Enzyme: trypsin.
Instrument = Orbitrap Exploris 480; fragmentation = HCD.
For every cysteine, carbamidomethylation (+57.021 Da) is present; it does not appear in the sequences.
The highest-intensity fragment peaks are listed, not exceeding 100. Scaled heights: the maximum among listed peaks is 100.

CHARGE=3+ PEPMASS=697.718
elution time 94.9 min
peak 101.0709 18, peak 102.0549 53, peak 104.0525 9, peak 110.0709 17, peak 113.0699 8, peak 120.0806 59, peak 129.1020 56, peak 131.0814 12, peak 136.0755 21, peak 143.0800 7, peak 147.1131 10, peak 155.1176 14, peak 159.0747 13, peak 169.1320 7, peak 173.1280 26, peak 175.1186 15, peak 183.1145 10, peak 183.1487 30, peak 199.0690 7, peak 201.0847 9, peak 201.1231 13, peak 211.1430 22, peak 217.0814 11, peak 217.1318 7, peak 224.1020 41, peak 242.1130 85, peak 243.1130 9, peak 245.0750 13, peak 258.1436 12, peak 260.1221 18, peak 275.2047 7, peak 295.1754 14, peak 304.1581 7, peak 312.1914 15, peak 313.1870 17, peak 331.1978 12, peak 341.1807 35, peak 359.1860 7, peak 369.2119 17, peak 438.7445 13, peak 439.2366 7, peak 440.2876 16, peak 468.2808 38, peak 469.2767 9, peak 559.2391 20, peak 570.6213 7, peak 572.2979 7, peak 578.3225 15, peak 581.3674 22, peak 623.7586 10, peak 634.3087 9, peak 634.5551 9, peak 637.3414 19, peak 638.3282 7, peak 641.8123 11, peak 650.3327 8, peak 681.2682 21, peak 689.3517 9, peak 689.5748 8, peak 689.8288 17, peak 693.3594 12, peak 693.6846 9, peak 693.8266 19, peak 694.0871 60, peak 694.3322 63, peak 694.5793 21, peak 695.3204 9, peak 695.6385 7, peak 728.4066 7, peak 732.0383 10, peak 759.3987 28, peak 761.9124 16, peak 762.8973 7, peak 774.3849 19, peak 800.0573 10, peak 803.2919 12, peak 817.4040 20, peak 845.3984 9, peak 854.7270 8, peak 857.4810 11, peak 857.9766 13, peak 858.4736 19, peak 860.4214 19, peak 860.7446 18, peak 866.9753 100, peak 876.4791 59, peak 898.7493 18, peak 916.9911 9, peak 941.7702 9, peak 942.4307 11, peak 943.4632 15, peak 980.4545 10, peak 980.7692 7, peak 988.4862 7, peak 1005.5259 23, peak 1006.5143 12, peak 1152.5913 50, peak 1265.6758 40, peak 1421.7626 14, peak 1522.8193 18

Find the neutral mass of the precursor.
2090.132 Da, which is the difference m/z − 1.00728 multiplied by 3.

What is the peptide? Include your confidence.
ASTVPLTGVIFEPFEEVKK
ID confidence: 0.99

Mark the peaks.
| m/z | ion |
|---|---|
| 102.0549 | E immonium |
| 120.0806 | F immonium |
| 129.1020 | y1-H2O |
| 131.0814 | a2 |
| 147.1131 | y1 |
| 159.0747 | b2 |
| 242.1130 | b3-H2O |
| 258.1436 | int. TGV |
| 260.1221 | b3 |
| 275.2047 | y2 |
| 312.1914 | int. PLT |
| 331.1978 | a4 |
| 341.1807 | b4-H2O |
| 359.1860 | b4 |
| 369.2119 | int. PLTG |
| 438.7445 | y7^2 |
| 468.2808 | int. PLTGV |
| 581.3674 | int. PLTGVI |
| 761.9124 | y13^2 |
| 857.9766 | y15-H2O^2 |
| 858.4736 | y7-H2O |
| 866.9753 | y15^2 |
| 876.4791 | y7 |
| 988.4862 | y8-NH3 |
| 1005.5259 | y8 |
| 1152.5913 | y9 |
| 1265.6758 | y10 |
| 1421.7626 | y12 |
| 1522.8193 | y13 |